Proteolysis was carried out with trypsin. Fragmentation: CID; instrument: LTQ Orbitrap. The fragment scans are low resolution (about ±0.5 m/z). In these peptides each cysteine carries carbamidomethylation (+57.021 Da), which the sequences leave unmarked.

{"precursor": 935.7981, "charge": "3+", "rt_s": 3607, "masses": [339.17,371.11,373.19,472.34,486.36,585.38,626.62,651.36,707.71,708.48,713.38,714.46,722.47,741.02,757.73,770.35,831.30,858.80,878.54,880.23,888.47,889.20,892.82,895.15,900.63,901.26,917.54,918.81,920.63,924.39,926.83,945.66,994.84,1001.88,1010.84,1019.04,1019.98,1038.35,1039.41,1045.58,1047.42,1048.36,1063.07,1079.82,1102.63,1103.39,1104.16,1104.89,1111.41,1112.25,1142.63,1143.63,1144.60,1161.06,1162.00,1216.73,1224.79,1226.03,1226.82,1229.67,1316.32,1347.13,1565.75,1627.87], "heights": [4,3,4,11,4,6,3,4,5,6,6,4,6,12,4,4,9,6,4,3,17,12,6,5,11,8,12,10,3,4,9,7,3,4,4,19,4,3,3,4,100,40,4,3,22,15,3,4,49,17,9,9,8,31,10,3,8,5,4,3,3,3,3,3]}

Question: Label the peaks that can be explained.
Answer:
472.34,y14^3
486.36,b4
713.38,b6
714.46,b6 13C
722.47,y7-H2O
741.02,y21^3
757.73,y15^2
770.35,b7
831.30,y16^2
888.47,y17^2
917.54,b8
924.39,b17^2
1045.58,y10
1047.42,y20^2
1111.41,y21^2
1142.63,y11
1161.06,y22^2
1224.79,y23^2
1229.67,y12

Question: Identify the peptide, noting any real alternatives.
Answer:
#1 IDEQVQGFLDFVNASPSAFHAVQSAK [99%]